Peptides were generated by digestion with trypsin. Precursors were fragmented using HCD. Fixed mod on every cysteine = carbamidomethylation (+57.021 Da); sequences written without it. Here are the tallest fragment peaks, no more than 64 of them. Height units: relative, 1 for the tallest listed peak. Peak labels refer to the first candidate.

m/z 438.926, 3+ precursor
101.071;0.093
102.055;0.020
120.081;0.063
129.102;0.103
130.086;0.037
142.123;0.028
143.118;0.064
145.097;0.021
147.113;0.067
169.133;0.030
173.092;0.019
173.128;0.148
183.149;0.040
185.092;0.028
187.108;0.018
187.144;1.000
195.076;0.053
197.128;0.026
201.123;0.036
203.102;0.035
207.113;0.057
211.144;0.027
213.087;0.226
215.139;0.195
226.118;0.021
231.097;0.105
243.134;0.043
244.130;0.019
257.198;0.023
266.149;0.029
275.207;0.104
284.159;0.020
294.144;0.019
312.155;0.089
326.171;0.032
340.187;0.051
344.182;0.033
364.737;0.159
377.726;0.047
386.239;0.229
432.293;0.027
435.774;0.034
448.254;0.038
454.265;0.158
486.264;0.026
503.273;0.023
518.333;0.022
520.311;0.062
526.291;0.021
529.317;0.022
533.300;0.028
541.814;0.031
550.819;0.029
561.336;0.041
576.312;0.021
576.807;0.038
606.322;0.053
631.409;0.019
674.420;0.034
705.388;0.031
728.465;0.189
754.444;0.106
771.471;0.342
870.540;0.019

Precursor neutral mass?
(m/z − 1.00728) × 3 = 1313.756 Da.

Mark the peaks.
[(102.055, "Imm-E"), (129.102, "y1-18"), (130.086, "y1-17"), (147.113, "y1"), (173.128, "int. TV-28"), (183.149, "int. PL-28"), (187.144, "a2"), (197.128, "b2-18"), (201.123, "int. TV"), (203.102, "int. ET-28"), (211.144, "int. PL"), (213.087, "int. ET-18"), (215.139, "b2"), (231.097, "int. ET"), (243.134, "int. LE"), (257.198, "y2-18"), (275.207, "y2"), (326.171, "b3-18"), (340.187, "int. PLE"), (344.182, "b3"), (377.726, "y6-17^2"), (386.239, "y6^2"), (432.293, "y3"), (435.774, "y7^2"), (526.291, "b5-18"), (541.814, "y9-18^2"), (550.819, "y9^2"), (561.336, "y4"), (674.420, "y5"), (771.471, "y6"), (870.540, "y7")]

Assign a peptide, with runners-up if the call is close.
TLETVPLER(+0.98)KK
Chance of being right: 90%

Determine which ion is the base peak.
The peak at m/z 187.144 is a2: the first 2 residues (TL), charge 1+, minus CO.

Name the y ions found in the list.
y1, y2, y3, y4, y5, y6, y7 and y9.

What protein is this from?
Heterogeneous nuclear ribonucleoproteins A2/B1 (HNRNPA2B1, P22626), residues 4 to 14.